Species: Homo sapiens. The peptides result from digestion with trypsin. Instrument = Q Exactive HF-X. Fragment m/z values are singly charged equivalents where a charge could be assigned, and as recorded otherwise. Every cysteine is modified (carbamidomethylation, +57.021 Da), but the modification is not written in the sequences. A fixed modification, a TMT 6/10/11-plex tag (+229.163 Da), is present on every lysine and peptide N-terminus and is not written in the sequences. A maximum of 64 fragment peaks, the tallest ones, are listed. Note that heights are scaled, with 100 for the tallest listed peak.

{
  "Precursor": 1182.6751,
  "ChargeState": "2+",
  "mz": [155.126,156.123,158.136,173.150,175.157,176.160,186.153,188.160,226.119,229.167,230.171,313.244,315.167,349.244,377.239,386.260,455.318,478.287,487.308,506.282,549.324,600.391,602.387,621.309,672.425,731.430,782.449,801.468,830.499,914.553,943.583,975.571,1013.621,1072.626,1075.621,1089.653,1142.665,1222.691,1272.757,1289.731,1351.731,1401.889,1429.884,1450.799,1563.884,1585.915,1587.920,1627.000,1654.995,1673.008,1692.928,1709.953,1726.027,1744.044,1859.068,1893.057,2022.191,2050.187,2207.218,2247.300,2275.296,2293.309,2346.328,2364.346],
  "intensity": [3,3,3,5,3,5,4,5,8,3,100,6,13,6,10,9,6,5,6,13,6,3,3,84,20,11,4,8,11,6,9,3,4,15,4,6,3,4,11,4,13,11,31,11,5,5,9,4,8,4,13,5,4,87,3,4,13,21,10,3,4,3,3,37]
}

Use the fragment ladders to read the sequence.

With m/z 1182.6751 and charge 2+, the precursor has a neutral mass of 2363.336 Da.

In the y series, reading runs from the C-terminus and begins at water plus a proton (19.018):
y 315.167: +296.149 = an unresolved gap
y 672.425: +357.258 = K(+229.16)
y 801.468: +129.043 = E
y 914.553: +113.085 = L/I
y 1013.621: +99.068 = V
y 1142.665: +129.044 = E
y 1289.731: +147.066 = F
y 1744.044: +454.313 = tentatively K(+229.16) + P, order unknown
y 1859.068: +115.024 = D
Interval from the last y ion to the full peptide (MH+): 505.27 = tentatively E + F, after taking off the terminal +229.16, order unknown

b series, reading in from the N-terminus, initial value a proton (1.007):
b1 377.239: +376.232 = F with the terminal +229.16
b2 506.282: +129.043 = E
b3 621.309: +115.027 = D
b5 1075.621: +454.312 = tentatively K(+229.16) + P, order unknown
b6 1222.691: +147.070 = F
b7 1351.731: +129.040 = E
b8 1450.799: +99.068 = V
b9 1563.884: +113.085 = L/I
b10 1692.928: +129.044 = E
b11 2050.187: +357.259 = K(+229.16)
b13 2275.296: +225.109 = tentatively P + Q, order unknown
From the last b ion to the whole peptide (MH+ - H2O): 71.04 = A

Together the steps give FED[454.312 Da]FEVLEK[225.109 Da]A, with each open stretch written as its mass. L stands for leucine or isoleucine, which have the same mass.

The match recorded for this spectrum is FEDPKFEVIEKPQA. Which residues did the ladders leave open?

PK(tmt) weighs 454.311, for the gap of 454.312.
PQ weighs 225.111, for the gap of 225.109.
The whole peptide comes to 2363.335 Da, against 2363.336 measured.

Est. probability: 0.99
Peak identities:
226.119 → internal PQ
230.171 → tag ion
315.167 → y3
349.244 → a1
377.239 → b1
455.318 → internal PK
478.287 → a2
487.308 → internal EK
506.282 → b2
600.391 → internal IEK
602.387 → internal PKF
621.309 → b3
672.425 → y4
731.430 → internal PKFE
782.449 → b9 2+
801.468 → y5
830.499 → internal PKFEV
914.553 → y6
943.583 → internal PKFEVI
1013.621 → y7
1075.621 → b5
1142.665 → y8
1222.691 → b6
1289.731 → y9
1351.731 → b7
1450.799 → b8
1563.884 → b9
1692.928 → b10
1726.027 → y11-H2O
1744.044 → y11
1859.068 → y12
2022.191 → a11
2050.187 → b11
2247.300 → a13
2275.296 → b13
2364.346 → prec